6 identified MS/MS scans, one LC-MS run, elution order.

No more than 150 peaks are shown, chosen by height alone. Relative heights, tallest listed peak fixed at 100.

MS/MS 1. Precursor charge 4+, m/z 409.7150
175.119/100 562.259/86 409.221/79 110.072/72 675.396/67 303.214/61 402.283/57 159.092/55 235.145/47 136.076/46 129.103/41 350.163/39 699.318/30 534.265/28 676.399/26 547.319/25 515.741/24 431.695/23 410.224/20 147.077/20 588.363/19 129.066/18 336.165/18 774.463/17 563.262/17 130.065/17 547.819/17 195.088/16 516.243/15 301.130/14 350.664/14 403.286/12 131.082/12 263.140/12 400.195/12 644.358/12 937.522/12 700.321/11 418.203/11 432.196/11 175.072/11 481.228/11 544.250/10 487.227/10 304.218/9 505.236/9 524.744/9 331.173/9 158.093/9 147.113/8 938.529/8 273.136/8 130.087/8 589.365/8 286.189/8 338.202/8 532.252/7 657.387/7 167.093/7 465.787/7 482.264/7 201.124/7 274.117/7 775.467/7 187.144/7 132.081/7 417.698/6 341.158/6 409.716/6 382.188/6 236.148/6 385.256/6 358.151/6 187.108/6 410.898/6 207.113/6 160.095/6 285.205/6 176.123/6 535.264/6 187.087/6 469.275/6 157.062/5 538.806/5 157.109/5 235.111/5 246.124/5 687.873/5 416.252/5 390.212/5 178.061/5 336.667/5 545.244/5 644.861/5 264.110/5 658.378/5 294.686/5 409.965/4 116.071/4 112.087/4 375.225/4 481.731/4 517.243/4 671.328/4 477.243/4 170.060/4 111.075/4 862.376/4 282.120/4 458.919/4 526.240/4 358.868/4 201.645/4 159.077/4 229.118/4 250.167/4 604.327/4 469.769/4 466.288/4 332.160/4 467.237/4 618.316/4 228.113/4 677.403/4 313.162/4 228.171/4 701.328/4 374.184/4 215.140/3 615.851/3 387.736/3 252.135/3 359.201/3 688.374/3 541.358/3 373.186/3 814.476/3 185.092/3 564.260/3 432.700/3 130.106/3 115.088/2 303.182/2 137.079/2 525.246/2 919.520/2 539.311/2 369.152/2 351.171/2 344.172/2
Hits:
1. RSSSSGHYVSWVKR (99%)
Formula: C71H110N24O21
Backbone bonds with an ion: 11 of 13
Residues the ladder does not order: R1-S3
Peaks accounted for: 175.119 y_1; 562.259 b_6; 110.072 immonium H; 675.396 y_5; 303.214 y_2; 402.283 y_3; 159.092 immonium W; 235.145 int(YV-CO); 136.076 immonium Y; 350.163 b_7²⁺; 699.318 b_7; 534.265 a_6; 676.399 y_5 iso1; 515.741 b_10-H2O²⁺; 431.695 b_8²⁺; 147.077 int(SS-CO); 588.363 y_4; 774.463 y_6; 563.262 b_6 iso1; 195.088 int(GH); 516.243 b_10-H2O²⁺ iso1; 301.130 int(HY); 350.664 b_7²⁺ iso1; 403.286 y_3 iso1; 263.140 int(YV); 400.195 b_4-H2O; 937.522 y_7; 700.321 b_7 iso1; 418.203 b_4; 432.196 b_8²⁺ iso1; 175.072 int(SS); 481.228 b_9²⁺; 544.250 b_6-H2O; 487.227 b_5-H2O; 304.218 y_2 iso1; 505.236 b_5; 524.744 b_10²⁺; 331.173 b_3; 158.093 y_1-NH3; 938.529 y_7 iso1; 273.136 int(HY-CO); 589.365 y_4 iso1; 286.189 y_2-NH3; 338.202 y_5²⁺; 657.387 y_5-H2O; 167.093 int(GH-CO); 274.117 int(SW); 775.467 y_6 iso1; 341.158 b_7-H2O²⁺; 409.716 precursor⁴⁺; 236.148 int(YV-CO) iso1; 385.256 y_3-NH3; 358.151 int(GHY); 187.108 int(VS); 160.095 immonium W iso1; 285.205 y_2-H2O; 176.123 y_1 iso1; 535.264 a_6 iso1; 157.062 int(SS-H2O); 157.109 y_1-H2O; 246.124 int(SW-CO); 390.212 a_4; 264.110 int(SGH-H2O); 294.686 y_4²⁺; 409.965 precursor⁴⁺ iso1; 112.087 immonium R-NH3; 481.731 b_9²⁺ iso1; 477.243 a_5; 111.075 immonium H iso1; 862.376 b_8; 282.120 int(SGH); 358.868 y_8³⁺; 201.645 y_3²⁺; 677.403 y_5 iso2; 313.162 b_3-H2O; 228.171 int(VK); 701.328 b_7 iso2; 387.736 y_6²⁺; 359.201 y_8³⁺ iso1; 373.186 int(VSW); 564.260 b_6 iso2; 432.700 b_8²⁺ iso2; 303.182 a_3; 137.079 immonium Y iso1; 525.246 b_10²⁺ iso1; 919.520 y_7-H2O; 369.152 int(SSGH)

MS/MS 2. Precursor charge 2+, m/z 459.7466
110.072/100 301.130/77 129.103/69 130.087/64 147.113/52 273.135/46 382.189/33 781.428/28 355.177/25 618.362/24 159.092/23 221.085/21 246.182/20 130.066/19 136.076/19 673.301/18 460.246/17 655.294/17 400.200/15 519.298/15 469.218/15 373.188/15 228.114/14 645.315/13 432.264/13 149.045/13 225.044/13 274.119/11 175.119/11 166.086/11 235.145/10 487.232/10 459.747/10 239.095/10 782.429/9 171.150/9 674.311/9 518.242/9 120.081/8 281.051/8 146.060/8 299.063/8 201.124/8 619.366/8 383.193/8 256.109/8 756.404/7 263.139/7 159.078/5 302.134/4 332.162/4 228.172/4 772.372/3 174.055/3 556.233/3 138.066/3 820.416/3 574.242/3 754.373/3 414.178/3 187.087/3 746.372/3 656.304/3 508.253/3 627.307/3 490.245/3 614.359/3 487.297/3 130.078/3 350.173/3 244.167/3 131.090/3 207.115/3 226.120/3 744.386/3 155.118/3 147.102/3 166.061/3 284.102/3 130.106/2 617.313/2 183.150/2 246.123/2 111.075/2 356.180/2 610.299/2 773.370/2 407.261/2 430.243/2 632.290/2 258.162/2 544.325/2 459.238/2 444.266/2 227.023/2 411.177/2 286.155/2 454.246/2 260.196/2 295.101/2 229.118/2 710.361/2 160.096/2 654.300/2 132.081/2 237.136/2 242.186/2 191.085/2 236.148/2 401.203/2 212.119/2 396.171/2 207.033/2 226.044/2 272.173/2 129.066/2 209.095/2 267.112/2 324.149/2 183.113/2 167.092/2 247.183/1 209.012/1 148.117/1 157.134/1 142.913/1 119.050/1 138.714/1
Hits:
1. HYVSWVK (99%)
Formula: C45H63N11O10
Backbone bonds with an ion: 6 of 6
Residues the ladder does not order: none
Peaks accounted for: 110.072 immonium H; 301.130 b_2; 129.103 y_1-H2O; 130.087 y_1-NH3; 147.113 y_1; 273.135 a_2; 382.189 b_3-H2O; 781.428 y_6; 355.177 int(VSW-H2O); 618.362 y_5; 159.092 immonium W; 246.182 y_2; 136.076 immonium Y; 400.200 b_3; 519.298 y_4; 469.218 b_4-H2O; 373.188 int(VSW); 432.264 y_3; 274.119 int(SW); 235.145 int(YV-CO); 487.232 b_4; 459.747 precursor²⁺; 782.429 y_6 iso1; 619.366 y_5 iso1; 383.193 b_3-H2O iso1; 256.109 int(SW-H2O); 263.139 int(YV); 302.134 b_2 iso1; 332.162 int(YVS-H2O); 228.172 y_2-H2O; 754.373 b_6-H2O; 350.173 int(YVS); 131.090 y_1-NH3 iso1; 246.123 int(SW-CO); 111.075 immonium H iso1; 356.180 int(VSW-H2O) iso1; 258.162 int(WV-CO); 459.238 a_4; 286.155 int(WV); 160.096 immonium W iso1; 236.148 int(YV-CO) iso1; 401.203 b_3 iso1; 247.183 y_2 iso1; 148.117 y_1 iso1

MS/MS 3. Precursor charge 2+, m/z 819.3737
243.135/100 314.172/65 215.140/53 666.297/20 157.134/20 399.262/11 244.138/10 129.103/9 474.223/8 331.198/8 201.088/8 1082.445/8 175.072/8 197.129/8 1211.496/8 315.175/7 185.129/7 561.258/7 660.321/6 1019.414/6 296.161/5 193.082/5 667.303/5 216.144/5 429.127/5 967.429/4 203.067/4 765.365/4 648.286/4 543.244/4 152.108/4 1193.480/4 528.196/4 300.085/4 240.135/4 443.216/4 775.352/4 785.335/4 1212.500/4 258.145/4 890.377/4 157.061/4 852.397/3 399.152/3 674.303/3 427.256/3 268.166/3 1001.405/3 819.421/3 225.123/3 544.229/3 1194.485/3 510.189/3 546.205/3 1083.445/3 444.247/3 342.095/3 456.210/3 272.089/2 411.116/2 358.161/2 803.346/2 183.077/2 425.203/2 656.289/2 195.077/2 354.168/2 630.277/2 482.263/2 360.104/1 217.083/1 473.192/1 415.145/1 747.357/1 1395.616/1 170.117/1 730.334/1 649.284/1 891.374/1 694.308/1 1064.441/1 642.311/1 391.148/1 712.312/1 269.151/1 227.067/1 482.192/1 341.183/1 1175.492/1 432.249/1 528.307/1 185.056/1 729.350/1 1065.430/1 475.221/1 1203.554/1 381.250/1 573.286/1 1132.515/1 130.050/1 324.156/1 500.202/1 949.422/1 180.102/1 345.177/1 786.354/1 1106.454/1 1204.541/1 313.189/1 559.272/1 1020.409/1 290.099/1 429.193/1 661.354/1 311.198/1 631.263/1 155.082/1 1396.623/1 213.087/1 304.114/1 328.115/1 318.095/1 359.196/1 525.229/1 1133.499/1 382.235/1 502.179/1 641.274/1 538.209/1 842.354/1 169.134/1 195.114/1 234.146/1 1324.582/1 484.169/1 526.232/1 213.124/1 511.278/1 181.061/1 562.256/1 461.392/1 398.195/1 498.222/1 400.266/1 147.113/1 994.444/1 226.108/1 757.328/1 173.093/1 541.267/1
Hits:
1. LEAIEDDSVKETDSS (99%)
Formula: C66H108N16O32
Backbone bonds with an ion: 9 of 14
Residues the ladder does not order: L1-E2, K10-D13
Peaks accounted for: 243.135 b_2; 314.172 b_3; 215.140 a_2; 666.297 y_6; 157.134 int(AI-CO); 399.262 a_4; 244.138 b_2 iso1; 474.223 int(KETD); 201.088 int(EA); 1082.445 y_10; 175.072 y_2-H2O; 1211.496 y_11; 315.175 b_3 iso1; 185.129 int(AI); 296.161 b_3-H2O; 193.082 y_2; 667.303 y_6 iso1; 216.144 a_2 iso1; 967.429 y_9; 203.067 int(DS); 765.365 y_7; 648.286 y_6-H2O; 1193.480 y_11-H2O; 300.085 int(DDS-H2O); 240.135 int(KE-H2O); 443.216 int(EAIE); 1212.500 y_11 iso1; 258.145 int(KE); 852.397 y_8; 427.256 b_4; 225.123 b_2-H2O; 1194.485 y_11-H2O iso1; 1083.445 y_10 iso1; 444.247 int(SVKE); 342.095 int(EDD-H2O); 358.161 int(IED); 183.077 int(EA-H2O); 360.104 int(EDD); 217.083 int(TD); 473.192 int(IEDD); 747.357 y_7-H2O; 1395.616 y_13; 649.284 y_6-H2O iso1; 1064.441 y_10-H2O; 391.148 y_4-H2O; 341.183 int(KET-H2O); 185.056 int(DS-H2O); 1065.430 y_10-NH3; 949.422 y_9-H2O; 786.354 b_7; 290.099 y_3-H2O; 1396.623 y_13 iso1; 304.114 int(TDS); 318.095 int(DDS); 359.196 int(KET); 1324.582 y_12; 400.266 a_4 iso1; 173.093 int(EA-CO)

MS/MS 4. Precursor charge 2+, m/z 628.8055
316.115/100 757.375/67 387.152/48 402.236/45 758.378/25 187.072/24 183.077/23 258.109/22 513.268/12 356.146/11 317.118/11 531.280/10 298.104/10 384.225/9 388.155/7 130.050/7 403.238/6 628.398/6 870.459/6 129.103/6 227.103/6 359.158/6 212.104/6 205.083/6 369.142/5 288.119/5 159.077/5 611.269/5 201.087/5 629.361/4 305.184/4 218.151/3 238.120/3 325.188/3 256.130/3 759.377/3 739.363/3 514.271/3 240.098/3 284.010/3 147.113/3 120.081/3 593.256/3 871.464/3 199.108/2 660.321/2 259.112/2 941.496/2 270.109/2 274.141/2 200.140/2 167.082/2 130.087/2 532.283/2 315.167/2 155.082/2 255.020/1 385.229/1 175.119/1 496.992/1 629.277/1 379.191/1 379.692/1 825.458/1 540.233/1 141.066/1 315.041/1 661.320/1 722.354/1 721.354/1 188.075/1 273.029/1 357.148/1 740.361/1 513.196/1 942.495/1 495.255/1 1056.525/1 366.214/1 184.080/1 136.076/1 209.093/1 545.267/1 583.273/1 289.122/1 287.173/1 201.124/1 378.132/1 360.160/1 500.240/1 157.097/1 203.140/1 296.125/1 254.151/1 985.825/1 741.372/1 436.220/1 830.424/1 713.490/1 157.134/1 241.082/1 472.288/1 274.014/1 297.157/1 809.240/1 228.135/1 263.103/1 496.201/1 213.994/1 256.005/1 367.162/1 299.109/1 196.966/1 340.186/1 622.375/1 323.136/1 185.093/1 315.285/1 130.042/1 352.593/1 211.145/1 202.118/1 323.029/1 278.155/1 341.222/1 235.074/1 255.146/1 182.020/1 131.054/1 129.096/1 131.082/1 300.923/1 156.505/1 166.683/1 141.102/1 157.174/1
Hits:
1. [Acetyl]-SADALPEEPSAK (99%)
Formula: C53H85N13O22
Backbone bonds with an ion: 11 of 11
Residues the ladder does not order: none
Peaks accounted for: 316.115 b_3; 757.375 y_7; 387.152 b_4; 402.236 y_4; 758.378 y_7 iso1; 187.072 int(AD); 183.077 b_2-H2O; 258.109 int(ADA); 513.268 y_5-H2O; 356.146 int(PEE); 317.118 b_3 iso1; 531.280 y_5; 298.104 b_3-H2O; 384.225 y_4-H2O; 388.155 b_4 iso1; 130.050 b_1; 403.238 y_4 iso1; 870.459 y_8; 129.103 y_1-H2O; 227.103 int(PE); 359.158 a_4; 369.142 b_4-H2O; 288.119 a_3; 159.077 int(SA); 611.269 int(PEEPSA); 201.087 b_2; 305.184 y_3; 218.151 y_2; 238.120 int(PSA-H2O); 256.130 int(PSA); 759.377 y_7 iso2; 739.363 y_7-H2O; 514.271 y_5-H2O iso1; 147.113 y_1; 871.464 y_8 iso1; 199.108 int(PE-CO); 660.321 y_6; 259.112 int(ADA) iso1; 941.496 y_9; 200.140 y_2-H2O; 167.082 int(PS-H2O); 130.087 y_1-NH3; 532.283 y_5 iso1; 385.229 y_4-H2O iso1; 379.191 y_7²⁺; 379.692 y_7²⁺ iso1; 540.233 int(PEEPS); 141.066 int(SA-H2O); 661.320 y_6 iso1; 188.075 int(AD) iso1; 357.148 int(PEE) iso1; 740.361 y_7-H2O iso1; 942.495 y_9 iso1; 1056.525 y_10; 184.080 b_2-H2O iso1; 209.093 int(PE-H2O); 289.122 a_3 iso1; 287.173 y_3-H2O; 201.124 y_2-NH3; 360.160 a_4 iso1; 500.240 b_5; 157.097 int(PS-CO); 299.109 b_3-H2O iso1; 340.186 int(LPE); 185.093 int(PS); 211.145 int(LP); 131.054 b_1 iso1; 131.082 int(SA-CO)

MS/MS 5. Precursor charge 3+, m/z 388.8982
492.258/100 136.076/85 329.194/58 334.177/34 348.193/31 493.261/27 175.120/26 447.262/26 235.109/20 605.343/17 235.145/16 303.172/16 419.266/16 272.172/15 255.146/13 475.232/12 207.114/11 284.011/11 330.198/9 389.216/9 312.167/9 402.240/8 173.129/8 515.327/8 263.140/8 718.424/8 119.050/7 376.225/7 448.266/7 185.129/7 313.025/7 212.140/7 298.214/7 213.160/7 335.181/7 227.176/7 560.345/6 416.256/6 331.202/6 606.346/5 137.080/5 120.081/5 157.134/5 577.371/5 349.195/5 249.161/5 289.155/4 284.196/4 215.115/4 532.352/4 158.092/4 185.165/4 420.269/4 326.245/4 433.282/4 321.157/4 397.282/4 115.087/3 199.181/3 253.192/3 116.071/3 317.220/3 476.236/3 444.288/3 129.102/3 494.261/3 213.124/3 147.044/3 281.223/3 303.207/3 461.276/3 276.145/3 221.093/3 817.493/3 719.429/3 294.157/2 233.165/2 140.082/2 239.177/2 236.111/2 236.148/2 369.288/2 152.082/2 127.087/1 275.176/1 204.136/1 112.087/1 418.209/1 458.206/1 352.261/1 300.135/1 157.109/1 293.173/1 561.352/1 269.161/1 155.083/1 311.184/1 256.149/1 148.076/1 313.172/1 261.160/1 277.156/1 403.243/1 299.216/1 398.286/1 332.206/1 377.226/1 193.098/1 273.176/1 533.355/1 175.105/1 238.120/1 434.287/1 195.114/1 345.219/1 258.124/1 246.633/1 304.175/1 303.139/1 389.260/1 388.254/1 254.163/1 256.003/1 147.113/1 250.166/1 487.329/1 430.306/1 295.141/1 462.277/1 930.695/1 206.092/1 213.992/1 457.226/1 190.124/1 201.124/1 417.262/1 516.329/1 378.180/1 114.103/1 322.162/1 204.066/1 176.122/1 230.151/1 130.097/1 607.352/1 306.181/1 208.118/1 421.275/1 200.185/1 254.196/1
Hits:
1. IAYVLLYGPR (99%)
Formula: C57H89N13O13
Backbone bonds with an ion: 8 of 9
Residues the ladder does not order: I1-A2
Peaks accounted for: 492.258 y_4; 136.076 immonium Y; 329.194 y_3; 334.177 int(AYV); 348.193 b_3; 493.261 y_4 iso1; 175.120 y_1; 447.262 b_4; 235.109 int(AY); 605.343 y_5; 235.145 int(YV-CO); 303.172 y_5²⁺; 419.266 a_4; 272.172 y_2; 255.146 y_2-NH3; 475.232 y_4-NH3; 207.114 int(AY-CO); 330.198 y_3 iso1; 312.167 y_3-NH3; 263.140 int(YV); 718.424 y_6; 376.225 int(YVL); 448.266 b_4 iso1; 185.129 b_2; 213.160 int(VL); 335.181 int(AYV) iso1; 227.176 int(LL); 560.345 b_5; 606.346 y_5 iso1; 137.080 immonium Y iso1; 157.134 a_2; 349.195 b_3 iso1; 249.161 int(LY-CO); 532.352 a_5; 158.092 y_1-NH3; 185.165 int(VL-CO); 420.269 a_4 iso1; 326.245 int(VLL); 199.181 int(LL-CO); 476.236 y_4-NH3 iso1; 494.261 y_4 iso2; 221.093 int(YG); 817.493 y_7; 719.429 y_6 iso1; 236.111 int(AY) iso1; 236.148 int(YV-CO) iso1; 127.087 int(GP-CO); 112.087 immonium R-NH3; 157.109 y_1-H2O; 561.352 b_5 iso1; 155.083 int(GP); 311.184 y_3-H2O; 256.149 y_2-NH3 iso1; 313.172 y_3-NH3 iso1; 277.156 int(LY); 377.226 int(YVL) iso1; 193.098 int(YG-CO); 273.176 y_2 iso1; 533.355 a_5 iso1; 238.120 y_4-NH3²⁺; 246.633 y_4²⁺; 254.163 y_2-H2O; 250.166 int(LY-CO) iso1; 176.122 y_1 iso1; 607.352 y_5 iso2; 208.118 int(AY-CO) iso1; 421.275 a_4 iso2; 200.185 int(LL-CO) iso1

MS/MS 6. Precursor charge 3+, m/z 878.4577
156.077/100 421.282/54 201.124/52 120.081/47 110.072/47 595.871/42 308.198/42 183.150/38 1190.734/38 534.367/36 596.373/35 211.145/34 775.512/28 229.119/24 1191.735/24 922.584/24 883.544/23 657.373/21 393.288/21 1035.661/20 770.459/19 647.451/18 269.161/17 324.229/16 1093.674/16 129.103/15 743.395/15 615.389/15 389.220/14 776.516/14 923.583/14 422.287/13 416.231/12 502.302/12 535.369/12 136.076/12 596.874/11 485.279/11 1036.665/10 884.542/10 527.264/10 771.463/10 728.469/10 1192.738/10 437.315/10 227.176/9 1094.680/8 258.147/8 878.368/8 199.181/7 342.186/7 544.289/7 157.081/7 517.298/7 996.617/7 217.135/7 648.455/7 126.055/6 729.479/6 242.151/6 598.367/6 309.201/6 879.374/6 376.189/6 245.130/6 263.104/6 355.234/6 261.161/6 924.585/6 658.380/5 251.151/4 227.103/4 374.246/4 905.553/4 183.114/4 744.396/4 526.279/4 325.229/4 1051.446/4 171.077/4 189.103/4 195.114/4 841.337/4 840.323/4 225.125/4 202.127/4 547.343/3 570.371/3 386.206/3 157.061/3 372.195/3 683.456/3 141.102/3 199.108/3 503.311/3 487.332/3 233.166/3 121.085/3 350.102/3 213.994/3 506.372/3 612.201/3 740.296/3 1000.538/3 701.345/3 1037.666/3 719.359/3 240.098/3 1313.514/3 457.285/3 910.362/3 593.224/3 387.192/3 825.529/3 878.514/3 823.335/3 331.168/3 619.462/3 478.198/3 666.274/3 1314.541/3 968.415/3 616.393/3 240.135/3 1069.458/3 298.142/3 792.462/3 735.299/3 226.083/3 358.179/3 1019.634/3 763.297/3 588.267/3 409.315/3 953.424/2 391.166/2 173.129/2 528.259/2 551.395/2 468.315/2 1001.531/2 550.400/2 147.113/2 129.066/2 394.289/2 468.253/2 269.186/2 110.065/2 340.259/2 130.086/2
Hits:
1. DLFDSM[Oxidation]DKTSSSIPPIILLQFLH (99%)
Formula: C120H189N27O37S
Backbone bonds with an ion: 14 of 22
Residues the ladder does not order: D1-L2, D4-K8, S10-I13
Peaks accounted for: 156.077 y_1; 421.282 int(IPPI); 201.124 a_2; 120.081 immonium F; 110.072 immonium H; 595.871 y_10²⁺; 308.198 int(IPP); 183.150 int(IP-CO); 1190.734 y_10; 534.367 int(PPIIL); 596.373 y_10²⁺ iso1; 211.145 int(IP); 229.119 b_2; 1191.735 y_10 iso1; 883.544 y_7; 657.373 y_5; 770.459 y_6; 647.451 int(PPIILL); 269.161 y_2; 324.229 int(PII); 1093.674 y_9; 389.220 int(LQF); 422.287 int(IPPI) iso1; 416.231 y_3; 502.302 int(LLQF); 535.369 int(PPIIL) iso1; 596.874 y_10²⁺ iso2; 884.542 y_7 iso1; 527.264 y_4-NH3; 771.463 y_6 iso1; 1192.738 y_10 iso2; 437.315 int(PIIL); 227.176 int(II); 1094.680 y_9 iso1; 199.181 int(II-CO); 544.289 y_4; 157.081 y_1 iso1; 996.617 y_8; 648.455 int(PPIILL) iso1; 242.151 int(LQ); 309.201 int(IPP) iso1; 376.189 b_3; 263.104 int(FD); 355.234 int(LLQ); 261.161 int(LF); 658.380 y_5 iso1; 251.151 y_2-H2O; 526.279 y_4-H2O; 325.229 int(PII) iso1; 1051.446 b_9-H2O; 195.114 int(PP); 202.127 a_2 iso1; 547.343 y_9²⁺; 233.166 int(LF-CO); 121.085 immonium F iso1; 350.102 int(DSM[Oxidation]); 1313.514 b_12-NH3; 478.198 int(SM[Oxidation]DK); 968.415 b_8; 1069.458 b_9; 358.179 b_3-H2O; 391.166 int(M[Oxidation]DK); 550.400 int(PIILL); 340.259 int(IIL)

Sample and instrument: Material from Homo sapiens was analysed. Method used for fragmentation: HCD.